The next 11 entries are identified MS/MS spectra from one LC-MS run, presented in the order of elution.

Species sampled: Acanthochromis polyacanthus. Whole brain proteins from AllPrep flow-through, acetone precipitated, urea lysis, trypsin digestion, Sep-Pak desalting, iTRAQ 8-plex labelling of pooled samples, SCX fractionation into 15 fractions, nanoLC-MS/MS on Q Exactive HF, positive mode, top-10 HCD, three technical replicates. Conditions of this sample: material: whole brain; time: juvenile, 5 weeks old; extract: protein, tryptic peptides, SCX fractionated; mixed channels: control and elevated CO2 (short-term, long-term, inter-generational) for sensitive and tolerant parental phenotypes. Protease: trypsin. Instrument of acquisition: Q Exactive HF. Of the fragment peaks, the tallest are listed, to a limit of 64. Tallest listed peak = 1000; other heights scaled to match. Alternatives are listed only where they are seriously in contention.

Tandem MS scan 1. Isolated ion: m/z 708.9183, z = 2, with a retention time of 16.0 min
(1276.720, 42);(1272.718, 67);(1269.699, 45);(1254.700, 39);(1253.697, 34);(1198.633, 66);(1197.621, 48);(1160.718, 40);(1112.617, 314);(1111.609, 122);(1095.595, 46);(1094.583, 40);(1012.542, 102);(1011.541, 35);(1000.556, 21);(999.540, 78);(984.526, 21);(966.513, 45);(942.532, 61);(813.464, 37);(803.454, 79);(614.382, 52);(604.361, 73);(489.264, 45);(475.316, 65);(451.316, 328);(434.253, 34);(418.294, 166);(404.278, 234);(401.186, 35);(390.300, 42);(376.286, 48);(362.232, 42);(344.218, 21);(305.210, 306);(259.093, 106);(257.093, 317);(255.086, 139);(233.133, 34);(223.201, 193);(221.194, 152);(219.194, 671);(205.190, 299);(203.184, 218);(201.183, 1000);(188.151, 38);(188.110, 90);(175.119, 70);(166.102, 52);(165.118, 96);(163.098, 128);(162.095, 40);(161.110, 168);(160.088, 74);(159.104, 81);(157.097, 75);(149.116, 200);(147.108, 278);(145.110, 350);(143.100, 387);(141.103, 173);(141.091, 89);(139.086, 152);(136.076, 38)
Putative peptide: (itraq8)-IGEAQYK(itraq8)
Reliability: 0.90
Matched intensity: 16%
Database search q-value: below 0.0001
Protein: Flotillin (A0A3Q1EK34)
Measured neutral mass: 1415.822 Da
Order not fixed by the main ion series: A4-Q5
Ion assignments: 451.316 is y1 | 305.210 is cleaved tag | 418.294 is b1 | 803.454 is b5 | 999.540 is y6 | 604.361 is b3 | 475.316 is b2 | 942.532 is y5 | 614.382 is y2 | 966.513 is b6 | 390.300 is a1 | 136.076 is immonium Y | 813.464 is y4

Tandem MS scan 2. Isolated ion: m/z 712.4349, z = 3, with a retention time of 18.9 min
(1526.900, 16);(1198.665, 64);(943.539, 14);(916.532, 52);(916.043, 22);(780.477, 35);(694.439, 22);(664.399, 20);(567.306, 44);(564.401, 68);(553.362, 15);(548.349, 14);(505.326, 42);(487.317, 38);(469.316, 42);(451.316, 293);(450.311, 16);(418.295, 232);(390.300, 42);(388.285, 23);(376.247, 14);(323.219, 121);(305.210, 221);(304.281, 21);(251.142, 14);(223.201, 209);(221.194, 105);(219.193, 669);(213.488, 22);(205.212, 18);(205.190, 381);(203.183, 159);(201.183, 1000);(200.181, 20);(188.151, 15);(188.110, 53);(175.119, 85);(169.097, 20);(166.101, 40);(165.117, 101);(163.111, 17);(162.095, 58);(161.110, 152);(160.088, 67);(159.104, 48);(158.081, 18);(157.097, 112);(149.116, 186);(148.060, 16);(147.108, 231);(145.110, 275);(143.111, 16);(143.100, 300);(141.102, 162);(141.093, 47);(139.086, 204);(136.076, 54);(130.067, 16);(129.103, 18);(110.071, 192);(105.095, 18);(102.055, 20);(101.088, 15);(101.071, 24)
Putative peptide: (itraq8)-LSK(itraq8)PASYSEIK(itraq8)
Reliability: 0.90
Matched intensity: 18%
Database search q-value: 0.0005
Measured neutral mass: 2134.283 Da
Order not fixed by the main ion series: P4-A5, S8-E9
Ion assignments: 451.316 is y1 | 418.295 is b1 | 305.210 is cleaved tag | 564.401 is y2 | 1198.665 is y8 | 136.076 is immonium Y | 390.300 is a1 | 469.316 is b3^2 | 505.326 is b2 | 487.317 is b2-H2O | 780.477 is y4 | 102.055 is immonium E | 553.362 is b5^2 | 943.539 is y5

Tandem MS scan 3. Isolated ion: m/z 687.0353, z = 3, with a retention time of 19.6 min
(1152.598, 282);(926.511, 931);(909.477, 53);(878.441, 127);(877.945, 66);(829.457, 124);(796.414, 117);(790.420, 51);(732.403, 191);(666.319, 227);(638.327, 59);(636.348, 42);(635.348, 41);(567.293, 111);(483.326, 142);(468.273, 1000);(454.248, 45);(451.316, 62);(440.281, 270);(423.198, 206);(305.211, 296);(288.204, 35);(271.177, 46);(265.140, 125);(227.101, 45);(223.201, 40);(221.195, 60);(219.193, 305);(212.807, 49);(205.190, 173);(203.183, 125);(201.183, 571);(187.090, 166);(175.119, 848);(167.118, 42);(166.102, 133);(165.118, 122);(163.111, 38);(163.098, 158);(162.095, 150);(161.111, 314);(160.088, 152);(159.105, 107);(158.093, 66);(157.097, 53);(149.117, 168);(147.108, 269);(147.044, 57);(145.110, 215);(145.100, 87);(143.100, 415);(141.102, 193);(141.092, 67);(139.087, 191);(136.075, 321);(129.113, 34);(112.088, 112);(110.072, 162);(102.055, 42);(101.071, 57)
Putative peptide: (itraq8)-YPGERPEPPPPSYLR
Reliability: 0.99
Matched intensity: 50%
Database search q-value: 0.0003
Protein: RNA binding motif protein 4.3 (A0A3Q1EDI1)
Measured neutral mass: 2058.084 Da
Order not fixed by the main ion series: P2-R5, P6-E7, P11-Y13
Ion assignments: 468.273 is b1 | 926.511 is y8 | 175.119 is y1 | 136.075 is immonium Y | 305.211 is cleaved tag | 1152.598 is y10 | 440.281 is a1 | 666.319 is int PGERPE | 732.403 is y6 | 878.441 is b13-NH3^2 isotope | 829.457 is y7 | 796.414 is y14^2 | 112.088 is immonium R-NH3 | 567.293 is b7^2 | 877.945 is b13-NH3^2 | 158.093 is y1-NH3 | 909.477 is y8-NH3 | 271.177 is y2-NH3 | 454.248 is b5^2 | 227.101 is int PE | 102.055 is immonium E | 635.348 is y5 | 288.204 is y2 | 129.113 is immonium R

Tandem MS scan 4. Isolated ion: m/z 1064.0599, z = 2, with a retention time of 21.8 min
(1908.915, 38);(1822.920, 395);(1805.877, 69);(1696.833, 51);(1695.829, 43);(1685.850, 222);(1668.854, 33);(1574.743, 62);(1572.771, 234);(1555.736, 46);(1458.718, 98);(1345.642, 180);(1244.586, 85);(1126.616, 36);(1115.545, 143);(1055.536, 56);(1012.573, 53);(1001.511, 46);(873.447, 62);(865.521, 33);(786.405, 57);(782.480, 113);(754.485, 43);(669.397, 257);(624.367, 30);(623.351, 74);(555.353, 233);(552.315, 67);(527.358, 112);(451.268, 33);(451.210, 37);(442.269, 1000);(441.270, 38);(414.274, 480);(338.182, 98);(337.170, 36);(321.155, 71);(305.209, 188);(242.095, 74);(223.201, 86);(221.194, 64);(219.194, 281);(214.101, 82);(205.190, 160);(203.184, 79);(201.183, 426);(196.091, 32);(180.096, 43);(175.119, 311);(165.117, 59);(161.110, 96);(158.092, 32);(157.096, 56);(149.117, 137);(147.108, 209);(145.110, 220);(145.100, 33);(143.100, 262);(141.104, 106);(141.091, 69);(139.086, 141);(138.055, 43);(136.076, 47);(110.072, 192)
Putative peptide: (itraq8)-HLNLTENQSYATIYR
Reliability: 0.99
Matched intensity: 54%
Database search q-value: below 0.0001
Protein: Protein kinase C and casein kinase substrate in neurons 1a (A0A3Q1F9L7)
Measured neutral mass: 2126.105 Da
Order not fixed by the main ion series: none
Ion assignments: 442.269 is b1 | 414.274 is a1 | 175.119 is y1 | 669.397 is b3 | 1572.771 is y13 | 555.353 is b2 | 1685.850 is y14 | 110.072 is immonium H | 1345.642 is y11 | 1115.545 is y9 | 782.480 is b4 | 527.358 is a2 | 1458.718 is y12 | 338.182 is y2 | 1244.586 is y10 | 623.351 is y5 | 321.155 is y2-NH3 | 552.315 is y4 | 873.447 is y7 | 786.405 is y6 | 1055.536 is p-NH3^2 | 1012.573 is b6 | 136.076 is immonium Y | 1001.511 is y8 | 1555.736 is y13-NH3 | 754.485 is a4 | 1126.616 is b7 | 451.268 is y3 | 865.521 is b5-H2O | 158.092 is y1-NH3

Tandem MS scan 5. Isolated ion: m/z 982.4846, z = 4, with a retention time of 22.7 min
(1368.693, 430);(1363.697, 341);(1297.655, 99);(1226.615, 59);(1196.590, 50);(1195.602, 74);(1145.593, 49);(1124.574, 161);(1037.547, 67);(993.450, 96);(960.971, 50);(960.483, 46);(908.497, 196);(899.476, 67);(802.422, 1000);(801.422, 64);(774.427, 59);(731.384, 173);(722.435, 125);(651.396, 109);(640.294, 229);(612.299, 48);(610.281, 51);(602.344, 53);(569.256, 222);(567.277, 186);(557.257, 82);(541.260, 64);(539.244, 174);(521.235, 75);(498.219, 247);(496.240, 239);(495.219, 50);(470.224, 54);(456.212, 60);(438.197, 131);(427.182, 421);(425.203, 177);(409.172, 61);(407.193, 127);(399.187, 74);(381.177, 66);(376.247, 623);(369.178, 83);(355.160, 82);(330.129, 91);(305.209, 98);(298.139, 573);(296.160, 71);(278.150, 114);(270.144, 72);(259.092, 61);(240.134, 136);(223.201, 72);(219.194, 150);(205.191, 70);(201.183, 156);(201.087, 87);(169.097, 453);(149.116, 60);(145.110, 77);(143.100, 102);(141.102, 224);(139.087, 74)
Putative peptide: (itraq8)-APEEAPPTEAAPAEEAAAPAEGTTPAASEGEAK(itraq8)AE
Reliability: 0.90
Matched intensity: 70%
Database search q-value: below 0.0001
Protein: MARCKS-like 1a (A0A3Q1HLK1)
Measured neutral mass: 3925.909 Da
Order not fixed by the main ion series: P2-E3, P7-E9, P12-A18, P19-T24, P25-A26, G30-E31, K33-E35
Ion assignments: 802.422 is b5 | 376.247 is b1 | 298.139 is int EAP | 1368.693 is b11 | 427.182 is int PEEA | 1363.697 is y11 | 498.219 is int PAEEA | 496.240 is int PPTEA | 569.256 is int PAEEAA | 908.497 is y6 | 567.277 is int PPTEAA | 425.203 is int PPTE | 731.384 is b4 | 1124.574 is y8 | 240.134 is int AAP | 722.435 is y4 | 278.150 is int PPT-H2O | 651.396 is y3 | 1297.655 is b10 | 305.209 is cleaved tag | 330.129 is int EEA | 201.087 is y2-H2O | 369.178 is int EAAP | 355.160 is int PAEG | 557.257 is int PAEGTT | 399.187 is int PTEA | 1195.602 is y9 | 270.144 is int TPA | 296.160 is int PPT | 899.476 is b6 | 1037.547 is y7 | 456.212 is int PAEGT | 774.427 is a5 | 1226.615 is b9 | 470.224 is int PTEAA | 602.344 is b3 | 960.483 is y17^2

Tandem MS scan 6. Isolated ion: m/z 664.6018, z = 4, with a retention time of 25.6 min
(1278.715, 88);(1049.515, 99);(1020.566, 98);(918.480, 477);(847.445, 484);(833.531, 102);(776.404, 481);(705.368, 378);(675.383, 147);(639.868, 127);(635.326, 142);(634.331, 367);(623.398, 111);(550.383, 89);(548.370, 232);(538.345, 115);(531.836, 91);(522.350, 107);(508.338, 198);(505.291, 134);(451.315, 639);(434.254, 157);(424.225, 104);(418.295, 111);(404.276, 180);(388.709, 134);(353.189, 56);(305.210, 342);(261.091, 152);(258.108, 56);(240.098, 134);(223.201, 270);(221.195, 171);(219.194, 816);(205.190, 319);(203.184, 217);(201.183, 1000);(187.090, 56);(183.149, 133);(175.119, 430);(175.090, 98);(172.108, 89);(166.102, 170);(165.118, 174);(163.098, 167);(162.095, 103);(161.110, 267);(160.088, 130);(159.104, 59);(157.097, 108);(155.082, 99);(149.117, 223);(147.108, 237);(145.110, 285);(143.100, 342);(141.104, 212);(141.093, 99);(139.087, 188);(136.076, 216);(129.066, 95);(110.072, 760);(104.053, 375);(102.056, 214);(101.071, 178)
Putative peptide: (itraq8)-EAEAAAAMEQASEGSLTRPK(itraq8)
Reliability: 0.99
Matched intensity: 35%
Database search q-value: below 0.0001
Protein: Complexin-1 (CPLX1, A0A3Q1ENJ0)
Measured neutral mass: 2654.378 Da
Order not fixed by the main ion series: E9-Q10, S12-E13, G14-R18
Ion assignments: 451.315 is y1 | 847.445 is b6 | 776.404 is b5 | 918.480 is b7 | 705.368 is b4 | 104.053 is immonium M | 634.331 is b3 | 305.210 is cleaved tag | 548.370 is y2 | 102.056 is immonium E | 101.071 is immonium Q | 434.254 is b1 | 675.383 is y10^2 | 505.291 is b2 | 639.868 is y9^2 | 1049.515 is b8 | 531.836 is y7^2 | 1278.715 is y9

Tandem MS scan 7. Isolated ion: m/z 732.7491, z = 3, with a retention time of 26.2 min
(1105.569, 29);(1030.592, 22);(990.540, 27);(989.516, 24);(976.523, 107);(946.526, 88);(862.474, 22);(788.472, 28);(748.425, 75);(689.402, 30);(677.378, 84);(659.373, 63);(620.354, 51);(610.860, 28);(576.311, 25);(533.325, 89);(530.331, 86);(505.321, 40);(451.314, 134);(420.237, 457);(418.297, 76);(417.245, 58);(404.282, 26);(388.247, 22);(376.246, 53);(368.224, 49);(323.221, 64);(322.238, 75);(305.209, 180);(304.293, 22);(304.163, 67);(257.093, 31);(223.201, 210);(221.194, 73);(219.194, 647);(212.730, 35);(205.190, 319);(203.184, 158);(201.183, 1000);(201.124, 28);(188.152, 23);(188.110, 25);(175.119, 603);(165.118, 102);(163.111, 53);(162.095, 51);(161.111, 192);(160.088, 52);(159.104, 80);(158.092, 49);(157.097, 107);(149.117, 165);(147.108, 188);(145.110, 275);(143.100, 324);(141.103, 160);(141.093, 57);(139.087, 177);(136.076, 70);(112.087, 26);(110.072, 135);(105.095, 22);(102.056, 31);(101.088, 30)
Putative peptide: (itraq8)-DLSGALDEK(itraq8)ELIER
Reliability: 0.99
Matched intensity: 25%
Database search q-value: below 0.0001
Protein: ADP-ribosylation factor-like 8A (A0A3Q1FS07)
Measured neutral mass: 2195.225 Da
Order not fixed by the main ion series: L6-D7
Ion assignments: 175.119 is y1 | 420.237 is b1 | 976.523 is b7 | 533.325 is b2 | 530.331 is y4 | 677.378 is b4 | 748.425 is b5 | 304.163 is y2 | 659.373 is y5 | 417.245 is y3 | 620.354 is b3 | 158.092 is y1-NH3 | 505.321 is a2 | 102.056 is immonium E | 1105.569 is b8 | 610.860 is y7^2 | 112.087 is immonium R-NH3

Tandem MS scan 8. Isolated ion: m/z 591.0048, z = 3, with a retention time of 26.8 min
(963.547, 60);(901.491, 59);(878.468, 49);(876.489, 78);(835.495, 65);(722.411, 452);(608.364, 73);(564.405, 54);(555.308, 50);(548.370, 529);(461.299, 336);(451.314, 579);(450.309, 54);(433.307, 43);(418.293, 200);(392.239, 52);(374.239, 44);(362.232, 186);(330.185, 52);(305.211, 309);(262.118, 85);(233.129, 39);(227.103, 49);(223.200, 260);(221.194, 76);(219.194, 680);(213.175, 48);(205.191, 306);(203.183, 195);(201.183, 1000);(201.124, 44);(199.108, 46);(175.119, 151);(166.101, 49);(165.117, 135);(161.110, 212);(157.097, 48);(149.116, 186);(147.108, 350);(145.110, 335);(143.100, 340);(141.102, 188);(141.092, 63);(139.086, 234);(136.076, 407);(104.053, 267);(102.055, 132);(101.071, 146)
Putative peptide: (itraq8)-GVFNIQMEPK(itraq8)
Reliability: 0.99
Matched intensity: 34%
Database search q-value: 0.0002
Protein: Eukaryotic translation initiation factor 2 subunit 1 (A0A3Q1F9V2)
Measured neutral mass: 1769.993 Da
Order not fixed by the main ion series: M7-E8
Ion assignments: 451.314 is y1 | 548.370 is y2 | 722.411 is b4 | 461.299 is b2 | 305.211 is cleaved tag | 104.053 is immonium M | 362.232 is b1 | 101.071 is immonium Q | 102.055 is immonium E | 608.364 is b3 | 835.495 is b5 | 963.547 is b6 | 433.307 is a2

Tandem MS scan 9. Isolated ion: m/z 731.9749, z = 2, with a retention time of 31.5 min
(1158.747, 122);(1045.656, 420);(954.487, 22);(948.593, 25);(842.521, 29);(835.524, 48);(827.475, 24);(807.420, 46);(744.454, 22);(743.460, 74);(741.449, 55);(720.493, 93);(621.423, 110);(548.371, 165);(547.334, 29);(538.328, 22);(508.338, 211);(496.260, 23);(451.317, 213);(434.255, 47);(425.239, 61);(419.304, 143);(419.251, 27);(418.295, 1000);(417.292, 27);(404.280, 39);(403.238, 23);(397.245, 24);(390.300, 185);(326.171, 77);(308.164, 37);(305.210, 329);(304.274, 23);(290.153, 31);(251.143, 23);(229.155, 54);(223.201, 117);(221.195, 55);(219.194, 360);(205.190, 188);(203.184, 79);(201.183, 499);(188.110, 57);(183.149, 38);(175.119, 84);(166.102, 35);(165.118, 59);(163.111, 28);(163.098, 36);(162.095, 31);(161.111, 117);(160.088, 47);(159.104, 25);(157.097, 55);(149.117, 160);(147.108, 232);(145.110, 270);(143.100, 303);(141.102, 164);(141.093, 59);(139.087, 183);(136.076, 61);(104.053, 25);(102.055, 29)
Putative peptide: (itraq8)-LPLDVLGK(itraq8)
Reliability: 0.99
Matched intensity: 39%
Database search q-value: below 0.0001
Measured neutral mass: 1461.935 Da
Order not fixed by the main ion series: none
Ion assignments: 418.295 is b1 | 1045.656 is y7 | 305.210 is cleaved tag | 451.317 is y1 | 508.338 is y2 | 390.300 is a1 | 621.423 is y3 | 720.493 is y4 | 326.171 is int PLD | 743.460 is b4 | 425.239 is int PLDV | 835.524 is y5 | 842.521 is b5 | 948.593 is y6

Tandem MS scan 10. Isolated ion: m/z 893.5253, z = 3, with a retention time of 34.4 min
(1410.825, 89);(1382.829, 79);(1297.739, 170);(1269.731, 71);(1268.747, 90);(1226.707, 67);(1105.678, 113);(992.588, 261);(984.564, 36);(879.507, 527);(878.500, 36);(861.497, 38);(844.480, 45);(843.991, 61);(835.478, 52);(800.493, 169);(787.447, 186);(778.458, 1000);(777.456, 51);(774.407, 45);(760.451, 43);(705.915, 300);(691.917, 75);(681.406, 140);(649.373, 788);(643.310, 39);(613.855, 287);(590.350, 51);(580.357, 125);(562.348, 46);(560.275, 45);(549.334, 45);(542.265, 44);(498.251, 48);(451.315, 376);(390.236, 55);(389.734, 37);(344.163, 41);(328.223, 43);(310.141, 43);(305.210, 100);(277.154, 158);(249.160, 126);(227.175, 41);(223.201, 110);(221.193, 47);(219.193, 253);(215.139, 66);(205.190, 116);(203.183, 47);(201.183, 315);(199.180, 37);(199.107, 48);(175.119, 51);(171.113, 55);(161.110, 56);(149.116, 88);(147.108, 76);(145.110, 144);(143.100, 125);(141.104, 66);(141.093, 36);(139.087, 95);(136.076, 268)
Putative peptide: (itraq8)-REPLPSLEAIYLITPTEK(itraq8)
Reliability: 0.99
Matched intensity: 74%
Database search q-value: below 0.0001
Measured neutral mass: 2677.554 Da
Order not fixed by the main ion series: R1-E2, P3-L4, P5-S6
Ion assignments: 778.458 is y4 | 649.373 is b9^2 | 879.507 is y5 | 451.315 is y1 | 705.915 is b10^2 | 613.855 is b8^2 | 136.076 is immonium Y | 992.588 is y6 | 787.447 is b11^2 | 1297.739 is b9 | 800.493 is b4 | 277.154 is int IY | 681.406 is y3 | 249.160 is int IY-CO | 580.357 is y2 | 1105.678 is y7 | 305.210 is cleaved tag | 1268.747 is y8 | 1410.825 is b10 | 1382.829 is a10 | 1226.707 is b8 | 215.139 is int IT | 843.991 is b12^2 | 171.113 is int TP-CO | 390.236 is int IYL | 835.478 is b12-NH3^2 | 590.350 is b2 | 199.107 is int TP | 562.348 is y2-H2O | 549.334 is b7^2 | 328.223 is int LIT | 760.451 is y4-H2O | 227.175 is int LI | 861.497 is y5-H2O | 199.180 is int LI-CO | 389.734 is y4^2 | 984.564 is b6

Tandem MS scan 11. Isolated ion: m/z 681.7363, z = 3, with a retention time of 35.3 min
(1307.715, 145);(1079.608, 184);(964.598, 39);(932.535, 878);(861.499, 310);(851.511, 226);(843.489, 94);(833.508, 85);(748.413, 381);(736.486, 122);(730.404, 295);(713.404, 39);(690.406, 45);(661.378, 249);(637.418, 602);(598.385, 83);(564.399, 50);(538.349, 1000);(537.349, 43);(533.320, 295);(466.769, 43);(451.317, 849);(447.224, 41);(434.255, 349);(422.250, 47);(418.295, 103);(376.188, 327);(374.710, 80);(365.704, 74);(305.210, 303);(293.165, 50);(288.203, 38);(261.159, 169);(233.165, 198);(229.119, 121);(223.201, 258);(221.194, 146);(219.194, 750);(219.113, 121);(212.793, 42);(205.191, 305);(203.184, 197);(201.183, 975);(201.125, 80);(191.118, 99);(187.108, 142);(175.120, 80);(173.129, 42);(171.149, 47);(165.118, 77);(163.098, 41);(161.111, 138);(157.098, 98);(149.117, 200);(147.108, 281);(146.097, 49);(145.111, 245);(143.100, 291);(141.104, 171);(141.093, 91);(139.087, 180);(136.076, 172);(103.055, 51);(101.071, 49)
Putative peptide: (itraq8)-EVQSLAFLDVVSK(itraq8)
Reliability: 0.99
Matched intensity: 58%
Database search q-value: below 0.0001
Measured neutral mass: 2042.187 Da
Order not fixed by the main ion series: none
Ion assignments: 538.349 is y2 | 932.535 is b6 | 451.317 is y1 | 637.418 is y3 | 748.413 is b4 | 434.255 is b1 | 376.188 is int FLD | 861.499 is b5 | 305.210 is cleaved tag | 533.320 is b2 | 730.404 is b4-H2O | 661.378 is b3 | 851.511 is y5 | 233.165 is int FL-CO | 1079.608 is b7 | 261.159 is int FL | 1307.715 is b9 | 187.108 is int VS | 736.486 is y4 | 219.113 is int AF | 229.119 is int LD | 191.118 is int AF-CO | 843.489 is b5-H2O | 833.508 is y5-H2O | 201.125 is int SL | 101.071 is immonium Q | 173.129 is int SL-CO | 447.224 is int AFLD | 964.598 is y6